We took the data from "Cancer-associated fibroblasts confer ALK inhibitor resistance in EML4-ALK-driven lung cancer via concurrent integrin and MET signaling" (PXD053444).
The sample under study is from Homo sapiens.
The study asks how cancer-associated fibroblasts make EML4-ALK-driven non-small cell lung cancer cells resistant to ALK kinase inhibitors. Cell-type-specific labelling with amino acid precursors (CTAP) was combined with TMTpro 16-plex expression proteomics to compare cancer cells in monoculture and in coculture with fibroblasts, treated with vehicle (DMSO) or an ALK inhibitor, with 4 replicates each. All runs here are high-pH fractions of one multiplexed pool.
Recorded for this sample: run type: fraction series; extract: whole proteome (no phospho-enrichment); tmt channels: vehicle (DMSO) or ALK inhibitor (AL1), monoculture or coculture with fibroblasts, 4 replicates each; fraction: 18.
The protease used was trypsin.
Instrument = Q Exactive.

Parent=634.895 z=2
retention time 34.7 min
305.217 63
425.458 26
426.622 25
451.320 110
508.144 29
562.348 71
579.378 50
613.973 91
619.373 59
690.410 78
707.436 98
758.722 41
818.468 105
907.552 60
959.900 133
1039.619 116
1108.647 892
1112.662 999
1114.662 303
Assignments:
451.320	y1 +K(+304.21)
579.378	y2 +Q
707.436	y4 +GA
907.552	y6 +SL
562.348	b3 +(+304.21)-GSL
619.373	b4 +G
690.410	b5 +A
818.468	b6 +Q
305.217	cleaved tag
Candidate peptides:
#1 (+304.21)-GSLGAQK(+304.21) | 98%
Mods: a TMTpro tag on the N-terminus and a TMTpro tag on K7 | Elemental formula: C43[13C]14H99N11[15N]4O16 | Monoisotopic mass: 1267.7745 Da | Cleavages seen: 5 of 6 | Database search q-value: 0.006 | Precursor neutral mass: 1267.775 Da